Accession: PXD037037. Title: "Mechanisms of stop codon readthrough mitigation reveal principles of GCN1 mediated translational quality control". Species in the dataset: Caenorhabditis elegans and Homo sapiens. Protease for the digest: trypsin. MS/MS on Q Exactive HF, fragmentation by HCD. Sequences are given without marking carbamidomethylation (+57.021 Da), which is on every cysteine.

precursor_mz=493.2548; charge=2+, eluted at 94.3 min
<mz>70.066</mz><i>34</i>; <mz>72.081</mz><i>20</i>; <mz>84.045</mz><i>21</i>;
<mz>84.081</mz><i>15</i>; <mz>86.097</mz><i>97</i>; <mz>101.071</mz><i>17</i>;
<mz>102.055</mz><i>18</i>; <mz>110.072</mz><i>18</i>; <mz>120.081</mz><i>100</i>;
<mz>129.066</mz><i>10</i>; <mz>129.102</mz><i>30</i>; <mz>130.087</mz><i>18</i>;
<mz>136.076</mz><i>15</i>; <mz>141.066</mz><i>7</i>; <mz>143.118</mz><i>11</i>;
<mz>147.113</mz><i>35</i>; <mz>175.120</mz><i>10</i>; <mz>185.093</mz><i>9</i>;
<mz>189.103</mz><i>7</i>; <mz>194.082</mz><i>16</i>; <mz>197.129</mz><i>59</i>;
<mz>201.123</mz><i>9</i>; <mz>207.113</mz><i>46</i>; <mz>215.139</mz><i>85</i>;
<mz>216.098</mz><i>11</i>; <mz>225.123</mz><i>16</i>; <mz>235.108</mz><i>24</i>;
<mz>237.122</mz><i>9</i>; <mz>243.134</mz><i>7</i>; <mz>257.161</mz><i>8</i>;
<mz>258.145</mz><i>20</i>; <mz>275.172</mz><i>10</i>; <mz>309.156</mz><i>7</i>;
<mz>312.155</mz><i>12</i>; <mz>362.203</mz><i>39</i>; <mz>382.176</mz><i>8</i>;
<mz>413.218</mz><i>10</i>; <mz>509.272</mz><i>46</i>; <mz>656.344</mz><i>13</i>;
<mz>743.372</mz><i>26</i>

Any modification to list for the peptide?
Nope.

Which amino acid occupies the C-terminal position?
Lysine, i.e. K.

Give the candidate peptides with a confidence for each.
ELSFFSQK (confidence 99%)

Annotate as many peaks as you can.
147.113: y1 | 275.172: y2 | 362.203: y3 | 509.272: y4 | 656.344: y5 | 743.372: y6 | 243.134: b2 | 129.102: y1-H2O | 130.087: y1-NH3 | 257.161: y2-H2O | 258.145: y2-NH3 | 225.123: b2-H2O | 312.155: b3-H2O | 102.055: a1 | 215.139: a2 | 201.123: LS internal | 207.113: SF-CO internal | 216.098: SQ internal | 235.108: SF internal | 382.176: SFF internal | 84.045: Imm-E-H2O | 84.081: Imm-K-NH3 | 86.097: Imm-L/I | 101.071: Imm-Q | 120.081: Imm-F